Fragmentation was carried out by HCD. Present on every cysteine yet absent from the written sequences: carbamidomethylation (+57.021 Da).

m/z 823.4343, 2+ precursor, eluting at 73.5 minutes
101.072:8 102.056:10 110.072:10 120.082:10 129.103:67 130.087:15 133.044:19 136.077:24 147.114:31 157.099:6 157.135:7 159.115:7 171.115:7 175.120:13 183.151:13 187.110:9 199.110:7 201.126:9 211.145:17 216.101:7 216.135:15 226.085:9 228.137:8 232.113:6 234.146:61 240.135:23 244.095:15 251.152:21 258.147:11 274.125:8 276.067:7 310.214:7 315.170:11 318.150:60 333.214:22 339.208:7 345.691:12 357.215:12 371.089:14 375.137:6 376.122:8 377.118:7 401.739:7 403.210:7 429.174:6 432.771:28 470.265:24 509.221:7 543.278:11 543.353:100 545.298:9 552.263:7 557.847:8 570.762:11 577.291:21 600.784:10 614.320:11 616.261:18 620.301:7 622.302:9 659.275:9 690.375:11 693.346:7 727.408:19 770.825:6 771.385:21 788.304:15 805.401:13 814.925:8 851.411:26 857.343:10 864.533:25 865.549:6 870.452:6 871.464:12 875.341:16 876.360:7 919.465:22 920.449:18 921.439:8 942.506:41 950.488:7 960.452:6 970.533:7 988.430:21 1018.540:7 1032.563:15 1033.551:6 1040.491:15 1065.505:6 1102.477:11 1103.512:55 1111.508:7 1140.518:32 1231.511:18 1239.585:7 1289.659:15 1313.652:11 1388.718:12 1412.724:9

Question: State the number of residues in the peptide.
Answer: It contains 15 residues.

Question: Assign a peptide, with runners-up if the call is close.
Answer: {"KEVGEAICTDPLVSK": 0.99}

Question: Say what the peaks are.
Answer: 102.056 E immonium, 129.103 y1-H2O, 130.087 y1-NH3, 133.044 C(cam) immonium, 147.114 y1, 216.135 y2-H2O, 234.146 y2, 240.135 b2-H2O, 258.147 b2, 310.214 PLV internal, 333.214 y3, 339.208 b3-H2O, 357.215 b3, 377.118 CTD internal, 543.278 b5, 543.353 y5, 552.263 b10^2, 600.784 b11^2, 614.320 b6, 727.408 b7, 814.925 p-NH3^2, 919.465 y8, 1032.563 y9, 1103.512 b10, 1289.659 y12, 1313.652 b12, 1388.718 y13, 1412.724 b13
Probably mixed in: REDEEESLNEVGYDDIGGCRK (3+), giving 577.291 y5, 690.375 y6, 805.401 y7, 875.341 b7, 988.430 b8, 1102.477 b9, 1140.518 y10, 1231.511 b10, 1239.585 y11